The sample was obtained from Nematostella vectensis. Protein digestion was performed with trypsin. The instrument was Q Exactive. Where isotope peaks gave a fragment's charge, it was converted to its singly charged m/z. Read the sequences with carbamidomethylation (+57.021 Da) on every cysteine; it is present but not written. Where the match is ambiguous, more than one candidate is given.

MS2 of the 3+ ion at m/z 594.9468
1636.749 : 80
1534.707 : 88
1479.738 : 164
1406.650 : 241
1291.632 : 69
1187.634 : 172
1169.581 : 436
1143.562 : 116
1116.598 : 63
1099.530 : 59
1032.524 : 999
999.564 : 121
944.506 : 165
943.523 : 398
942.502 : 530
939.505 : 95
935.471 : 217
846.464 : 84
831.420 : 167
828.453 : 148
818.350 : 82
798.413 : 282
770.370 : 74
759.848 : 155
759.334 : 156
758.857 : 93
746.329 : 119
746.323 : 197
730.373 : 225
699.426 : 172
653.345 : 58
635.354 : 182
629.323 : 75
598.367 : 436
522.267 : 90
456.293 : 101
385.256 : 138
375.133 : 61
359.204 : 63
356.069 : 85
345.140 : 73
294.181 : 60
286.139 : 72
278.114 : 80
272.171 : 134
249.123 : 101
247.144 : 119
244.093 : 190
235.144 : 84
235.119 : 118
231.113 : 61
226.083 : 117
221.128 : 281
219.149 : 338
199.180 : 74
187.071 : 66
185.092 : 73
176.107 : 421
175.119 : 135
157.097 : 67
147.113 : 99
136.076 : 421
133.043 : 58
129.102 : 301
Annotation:
ion	m/z
y1 +R	175.12
y2 +P	272.17
y3 +S	359.20
y4 +Y	522.27
y5 +I	635.35
y6 +Y	798.41
y7 +H	935.47
y8 +P	1032.52
y10 +MQ	1291.63
y11 +D	1406.65
y12 +Q	1534.71
b2 +FT	249.12
y9-NH3	1143.56
y12-H2O(2+)	758.86
b2-H2O	231.11
a2	221.13
internal TQD	345.14
internal QDM	375.13
imm. Y	136.08
Best candidate: FTQDMQPHYIYSPR (prob. 99%)
Mods: none
Molecular formula: C81H115N21O23S
Theoretical neutral mass: 1781.8195 Da
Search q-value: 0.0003
Protein match: Dynein heavy chain, cytoplasmic (NEMVEDRAFT_v1g241316, A7RXA1)
Location: 2784-2797
Organism: Nematostella vectensis
Precursor neutral mass: 1781.819 Da